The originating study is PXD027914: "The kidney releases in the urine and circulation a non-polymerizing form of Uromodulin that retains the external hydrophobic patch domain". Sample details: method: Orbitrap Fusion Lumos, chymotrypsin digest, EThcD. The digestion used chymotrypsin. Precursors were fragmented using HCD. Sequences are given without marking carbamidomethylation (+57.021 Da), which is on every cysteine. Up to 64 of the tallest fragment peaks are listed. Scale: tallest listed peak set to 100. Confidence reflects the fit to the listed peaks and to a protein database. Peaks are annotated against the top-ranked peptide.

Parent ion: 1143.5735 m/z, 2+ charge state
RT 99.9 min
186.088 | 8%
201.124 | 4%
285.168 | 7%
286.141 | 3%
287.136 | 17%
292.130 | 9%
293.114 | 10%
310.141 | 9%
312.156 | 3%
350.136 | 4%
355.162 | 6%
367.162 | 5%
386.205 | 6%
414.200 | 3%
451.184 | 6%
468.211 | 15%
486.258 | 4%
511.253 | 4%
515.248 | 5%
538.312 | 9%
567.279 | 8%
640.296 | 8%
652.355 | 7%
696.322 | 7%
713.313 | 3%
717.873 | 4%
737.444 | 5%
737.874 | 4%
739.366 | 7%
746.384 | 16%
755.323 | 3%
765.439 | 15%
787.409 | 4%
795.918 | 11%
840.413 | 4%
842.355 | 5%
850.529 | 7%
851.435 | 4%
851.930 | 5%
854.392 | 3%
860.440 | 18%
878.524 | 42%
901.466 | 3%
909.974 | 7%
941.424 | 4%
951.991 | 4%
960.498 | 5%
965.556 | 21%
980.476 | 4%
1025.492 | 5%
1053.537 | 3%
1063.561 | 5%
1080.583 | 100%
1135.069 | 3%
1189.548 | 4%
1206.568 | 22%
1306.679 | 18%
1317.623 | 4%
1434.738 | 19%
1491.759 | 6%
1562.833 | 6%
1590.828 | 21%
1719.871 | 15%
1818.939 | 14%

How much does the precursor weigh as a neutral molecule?
Neutral mass = 2 × (m/z − 1.00728) = 2285.132 Da.

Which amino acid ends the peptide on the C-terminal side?
The residue is tyrosine (Y).

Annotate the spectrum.
310.141 = y(2) +QY | 367.162 = y(3) +G | 468.211 = y(4) +T | 567.279 = y(5) +V | 696.322 = y(6) +E | 980.476 = y(9) +QGV | 1206.568 = y(11) +PE | 285.168 = b(2) +RQ | 538.312 = b(5) +GPV | 652.355 = b(6) +N | 765.439 = b(7) +L | 878.524 = b(8) +L | 965.556 = b(9) +S | 1080.583 = b(10) +D | 1306.679 = b(12) +PE | 1434.738 = b(13) +Q | 717.873 = b(13)++ | 1491.759 = b(14) +G | 746.384 = b(14)++ | 1590.828 = b(15) +V | 795.918 = b(15)++ | 1719.871 = b(16) +E | 860.440 = b(16)++ | 1818.939 = b(17) +V | 909.974 = b(17)++ | 960.498 = b(18)++ +T | 292.130 = y(2)-H2O | 293.114 = y(2)-NH3 | 350.136 = y(3)-NH3 | 451.184 = y(4)-NH3 | 1189.548 = y(11)-NH3 | 1063.561 = b(10)-NH3 | 737.874 = b(14)-NH3++ | 787.409 = b(15)-NH3++ | 851.435 = b(16)-H2O++ | 851.930 = b(16)-NH3++ | 901.466 = b(17)-NH3++ | 951.991 = b(18)-NH3++ | 737.444 = a(7) | 850.529 = a(8) | 1562.833 = a(15) | 1135.069 = precursor-NH3++ | 186.088 = internal QG | 201.124 = internal LS | 286.141 = internal GVE | 287.136 = internal TGQ | 355.162 = internal PEQ | 386.205 = internal VTGQ | 414.200 = internal EQGV | 511.253 = internal PEQGV | 640.296 = internal PEQGVE

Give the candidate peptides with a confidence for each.
RQGPVNLLSDPEQGVEVTGQY (prob. 99%)

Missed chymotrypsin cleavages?
Yes, 2; the enzyme did not cut after L7 and L8.